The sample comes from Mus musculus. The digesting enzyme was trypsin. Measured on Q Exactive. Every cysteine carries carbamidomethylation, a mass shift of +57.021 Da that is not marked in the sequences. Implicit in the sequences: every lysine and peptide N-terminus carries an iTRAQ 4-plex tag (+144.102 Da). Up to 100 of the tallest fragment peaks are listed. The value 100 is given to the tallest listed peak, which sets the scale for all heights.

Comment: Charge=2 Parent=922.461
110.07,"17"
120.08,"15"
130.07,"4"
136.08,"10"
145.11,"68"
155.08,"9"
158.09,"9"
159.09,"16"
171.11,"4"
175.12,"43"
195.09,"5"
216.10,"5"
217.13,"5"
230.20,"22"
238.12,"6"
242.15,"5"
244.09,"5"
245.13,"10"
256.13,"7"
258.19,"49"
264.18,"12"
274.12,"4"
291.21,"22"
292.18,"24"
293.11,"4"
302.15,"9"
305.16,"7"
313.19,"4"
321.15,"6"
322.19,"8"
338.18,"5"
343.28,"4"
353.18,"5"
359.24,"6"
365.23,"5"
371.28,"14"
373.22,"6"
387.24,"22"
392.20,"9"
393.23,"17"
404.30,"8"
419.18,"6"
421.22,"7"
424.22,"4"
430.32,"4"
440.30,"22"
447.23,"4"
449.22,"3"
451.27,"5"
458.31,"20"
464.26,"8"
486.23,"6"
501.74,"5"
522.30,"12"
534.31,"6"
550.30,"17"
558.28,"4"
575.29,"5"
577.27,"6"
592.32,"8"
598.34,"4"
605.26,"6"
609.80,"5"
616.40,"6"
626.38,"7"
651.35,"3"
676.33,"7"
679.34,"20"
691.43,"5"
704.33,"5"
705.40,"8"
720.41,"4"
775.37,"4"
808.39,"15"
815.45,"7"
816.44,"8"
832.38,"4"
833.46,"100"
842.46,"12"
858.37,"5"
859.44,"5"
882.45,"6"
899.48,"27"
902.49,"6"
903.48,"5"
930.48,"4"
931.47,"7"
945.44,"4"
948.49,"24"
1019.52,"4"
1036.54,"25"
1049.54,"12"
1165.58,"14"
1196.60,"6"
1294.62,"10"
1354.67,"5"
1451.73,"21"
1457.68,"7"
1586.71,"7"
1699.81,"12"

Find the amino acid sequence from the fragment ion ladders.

The precursor at m/z 922.461 with charge 2+ has a neutral mass of 1842.907 Da.

With water plus a proton (19.018) as the starting point, the y ladder from the C-terminus reads:
y1 175.12: +156.10 = R
y2 338.18: +163.06 = Y
y3 451.27: +113.09 = L/I
y4 598.34: +147.07 = F
y6 842.46: +244.12 = a mass that would fit F + P, or L/I + M
y7 899.48: +57.02 = G
y8 1036.54: +137.06 = H
y9 1165.58: +129.04 = E
y10 1294.62: +129.04 = E
y11 1457.68: +163.06 = Y
y12 1586.71: +129.03 = E
From the end of the y ladder to the whole peptide (MH+): 257.20 = L/I with the terminal +144.10

In the b series, reading runs from the N-terminus and begins at a proton (1.007):
b1 258.19: +257.18 = L/I with the terminal +144.10
b2 387.24: +129.05 = E
b3 550.30: +163.06 = Y
b4 679.34: +129.04 = E
b5 808.39: +129.05 = E
b6 945.44: +137.05 = H

Reading, N- to C-terminus: LEYEEHG[gap 244.12]FLYR (unresolved stretches are given as masses). Leu and Ile weigh the same, so both are written L.

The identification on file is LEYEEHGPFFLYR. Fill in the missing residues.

- PF: calculated 244.121, observed 244.12
The peptide's calculated mass is 1842.906 Da.

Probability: 99%
Annotation: intact tag = 145.11, b1 = 258.19, y1 = 175.12, y7 = 899.48, y8 = 1036.54, b2 = 387.24, a1 = 230.20, b4 = 679.34, immonium H = 110.07, b3 = 550.30, b5 = 808.39, immonium F = 120.08, y9 = 1165.58, y6 = 842.46, a3 = 522.30, y10 = 1294.62, immonium Y = 136.08, PFF internal = 392.20, y1-NH3 = 158.09, GPF internal = 302.15, y12 = 1586.71, y11 = 1457.68, a2 = 359.24, y7-NH3 = 882.45, y2-NH3 = 321.15, y2 = 338.18, b7²⁺ = 501.74, y3 = 451.27, y8-NH3 = 1019.52, b6 = 945.44, y4 = 598.34, a4 = 651.35, GPFF internal = 449.22